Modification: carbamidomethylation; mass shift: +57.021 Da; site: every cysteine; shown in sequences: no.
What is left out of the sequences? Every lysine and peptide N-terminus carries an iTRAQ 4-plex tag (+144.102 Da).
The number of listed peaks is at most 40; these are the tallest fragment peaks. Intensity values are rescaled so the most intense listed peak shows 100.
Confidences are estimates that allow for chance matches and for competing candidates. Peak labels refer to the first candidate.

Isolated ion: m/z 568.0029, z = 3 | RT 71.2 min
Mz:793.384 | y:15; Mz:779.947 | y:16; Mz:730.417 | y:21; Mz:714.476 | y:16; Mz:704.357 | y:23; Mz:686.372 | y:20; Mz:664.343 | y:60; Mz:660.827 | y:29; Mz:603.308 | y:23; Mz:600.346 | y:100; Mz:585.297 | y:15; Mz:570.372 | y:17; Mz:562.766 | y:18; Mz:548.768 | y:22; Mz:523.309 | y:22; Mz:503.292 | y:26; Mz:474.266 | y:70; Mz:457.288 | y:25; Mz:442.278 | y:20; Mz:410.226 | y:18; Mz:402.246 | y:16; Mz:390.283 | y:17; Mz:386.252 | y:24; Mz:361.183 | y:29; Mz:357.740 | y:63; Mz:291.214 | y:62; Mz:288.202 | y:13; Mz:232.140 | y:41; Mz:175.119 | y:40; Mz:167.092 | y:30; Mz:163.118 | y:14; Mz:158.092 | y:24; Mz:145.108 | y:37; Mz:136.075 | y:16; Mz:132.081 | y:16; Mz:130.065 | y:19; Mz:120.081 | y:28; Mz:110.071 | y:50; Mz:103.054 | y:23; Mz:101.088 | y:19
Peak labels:
ion	m/z
y(1) +R	175.12
y(2) +G	232.14
y(4) +PL	442.28
y(5) +K	714.48
y(5)^2	357.74
b(3) +VAA	386.25
b(4) +A	457.29
b(5) +L	570.37
y(1)-NH3	158.09
intact tag	145.11
Sequence: VAAALTAMDKPLGR (prob. 0.99)
Theoretical neutral mass: 1700.9851 Da | Matched intensity: 26% | Bonds covered: 7 of 13 | Source protein: Thymidine phosphorylase (TYMP, P19971) | Order not shown by the fragments: V1-A3, T6-D9, P11-L12

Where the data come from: The sample was taken from Homo sapiens. The proteins were cleaved with trypsin. Instrument: LTQ Orbitrap, HCD.